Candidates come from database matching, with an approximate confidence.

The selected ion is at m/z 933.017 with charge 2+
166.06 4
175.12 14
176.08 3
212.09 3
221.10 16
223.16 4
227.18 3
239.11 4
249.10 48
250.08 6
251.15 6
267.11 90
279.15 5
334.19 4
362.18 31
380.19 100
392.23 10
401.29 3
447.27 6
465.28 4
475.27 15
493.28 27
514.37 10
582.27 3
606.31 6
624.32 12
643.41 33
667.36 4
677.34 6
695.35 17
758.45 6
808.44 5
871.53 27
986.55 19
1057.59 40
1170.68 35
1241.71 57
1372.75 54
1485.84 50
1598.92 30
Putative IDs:
1. EHLLMALADLDELLIR [99%]
Mods: none
Bond coverage: 13 of 15
Source protein: Basement membrane-specific heparan sulfate proteoglycan core protein (HSPG2, P98160)
Residues: 1479-1494
Protein's organism: Homo sapiens
Residues whose order the peaks leave open: E1-H2
Peak annotations:
| m/z | ion |
|---|---|
| 175.12 | y1 |
| 401.29 | y3 |
| 514.37 | y4 |
| 643.41 | y5 |
| 758.45 | y6 |
| 871.53 | y7 |
| 986.55 | y8 |
| 1057.59 | y9 |
| 1170.68 | y10 |
| 1241.71 | y11 |
| 1372.75 | y12 |
| 1485.84 | y13 |
| 1598.92 | y14 |
| 267.11 | b2 |
| 380.19 | b3 |
| 493.28 | b4 |
| 624.32 | b5 |
| 695.35 | b6 |
| 808.44 | b7 |
| 249.10 | b2-18 |
| 362.18 | b3-18 |
| 475.27 | b4-18 |
| 606.31 | b5-18 |
| 677.34 | b6-18 |
| 239.11 | a2 |
| 465.28 | a4 |
| 667.36 | a6 |
| 223.16 | internal HL-28 |
| 227.18 | internal LL |
| 251.15 | internal HL |

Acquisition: Species of origin: Homo sapiens. The sample: material: aortic valve leaflet; extract: 4 M guanidine hydrochloride extract (core matrisome), deglycosylated. Proteolytic enzyme: trypsin. The instrument was Q Exactive HF, and the fragmentation method was HCD.